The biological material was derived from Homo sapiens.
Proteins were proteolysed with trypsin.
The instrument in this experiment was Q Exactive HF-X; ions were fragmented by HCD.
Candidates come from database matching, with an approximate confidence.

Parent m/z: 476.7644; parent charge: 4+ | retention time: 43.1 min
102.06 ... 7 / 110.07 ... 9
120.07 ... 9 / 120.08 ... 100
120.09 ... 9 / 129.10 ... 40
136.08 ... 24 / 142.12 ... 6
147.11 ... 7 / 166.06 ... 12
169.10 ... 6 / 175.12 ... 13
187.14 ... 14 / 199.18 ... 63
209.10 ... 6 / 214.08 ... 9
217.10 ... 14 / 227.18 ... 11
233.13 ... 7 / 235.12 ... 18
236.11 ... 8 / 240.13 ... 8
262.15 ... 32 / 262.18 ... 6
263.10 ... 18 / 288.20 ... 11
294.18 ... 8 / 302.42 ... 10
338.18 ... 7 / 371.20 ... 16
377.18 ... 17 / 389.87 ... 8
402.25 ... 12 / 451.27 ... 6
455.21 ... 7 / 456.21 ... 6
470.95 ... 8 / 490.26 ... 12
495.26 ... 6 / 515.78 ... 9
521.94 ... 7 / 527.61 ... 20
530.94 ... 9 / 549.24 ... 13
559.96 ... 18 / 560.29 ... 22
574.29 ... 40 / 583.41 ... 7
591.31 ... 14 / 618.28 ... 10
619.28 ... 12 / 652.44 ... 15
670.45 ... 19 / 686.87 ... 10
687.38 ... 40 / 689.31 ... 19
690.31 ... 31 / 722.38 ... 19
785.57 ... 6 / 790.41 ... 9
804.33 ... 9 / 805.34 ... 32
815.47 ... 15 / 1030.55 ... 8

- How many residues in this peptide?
  Peptide length = 17 residues.

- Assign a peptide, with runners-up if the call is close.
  {"LLPHANEVSQKIGDNLR": "99%"}

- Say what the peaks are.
  199.18 a2, 687.38 y6, 574.29 y5, 560.29 y15(3+) 13C, 527.61 y14(3+), 722.38 y13(2+), 559.96 y15(3+), 815.47 y7, 175.12 y1, 549.24 int PHANE, 402.25 y3, 227.18 b2, 288.20 y2, 686.87 y12(2+), 515.78 y9(2+), 110.07 immonium H, 102.06 immonium E